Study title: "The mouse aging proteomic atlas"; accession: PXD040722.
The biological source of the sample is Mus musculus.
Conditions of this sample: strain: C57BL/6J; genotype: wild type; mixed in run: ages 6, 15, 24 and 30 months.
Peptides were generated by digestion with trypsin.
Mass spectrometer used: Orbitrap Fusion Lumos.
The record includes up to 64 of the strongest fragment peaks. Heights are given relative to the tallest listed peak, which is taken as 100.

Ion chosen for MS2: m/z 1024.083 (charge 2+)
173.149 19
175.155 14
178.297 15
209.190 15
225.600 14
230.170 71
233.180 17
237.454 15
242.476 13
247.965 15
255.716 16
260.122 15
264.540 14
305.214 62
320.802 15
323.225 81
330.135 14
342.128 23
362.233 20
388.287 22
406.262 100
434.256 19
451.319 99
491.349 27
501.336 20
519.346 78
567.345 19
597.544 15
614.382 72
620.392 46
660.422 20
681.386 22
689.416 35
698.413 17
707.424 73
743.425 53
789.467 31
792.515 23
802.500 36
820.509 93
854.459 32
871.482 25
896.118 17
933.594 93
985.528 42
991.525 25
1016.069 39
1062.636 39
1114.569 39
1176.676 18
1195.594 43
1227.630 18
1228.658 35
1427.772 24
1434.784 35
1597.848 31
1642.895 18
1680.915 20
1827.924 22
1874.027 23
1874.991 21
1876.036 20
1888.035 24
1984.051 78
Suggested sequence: [TMTpro]-TITSLIENQEYK[TMTpro]
P(correct): 99%
Runners-up: none
Modifications: a TMTpro tag on the N-terminus and a TMTpro tag on K12; Bond coverage: 11 of 11; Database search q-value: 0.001; Source protein: Titin (Ttn, A2ASS6); Protein positions: 23606-23617; Species: Mus musculus; Specificity: one end was not made by the enzyme; Residues the ladder does not order: none
Assigned peaks: [(451.319, "y1"), (614.382, "y2"), (743.425, "y3"), (871.482, "y4"), (985.528, "y5"), (1114.569, "y6"), (1427.772, "y9"), (406.262, "b1"), (519.346, "b2"), (620.392, "b3"), (707.424, "b4"), (820.509, "b5"), (933.594, "b6"), (1062.636, "b7"), (1176.676, "b8"), (854.459, "y4-NH3"), (501.336, "b2-H2O"), (689.416, "b4-H2O"), (802.500, "b5-H2O"), (491.349, "a2"), (792.515, "a5"), (305.214, "whole tag")]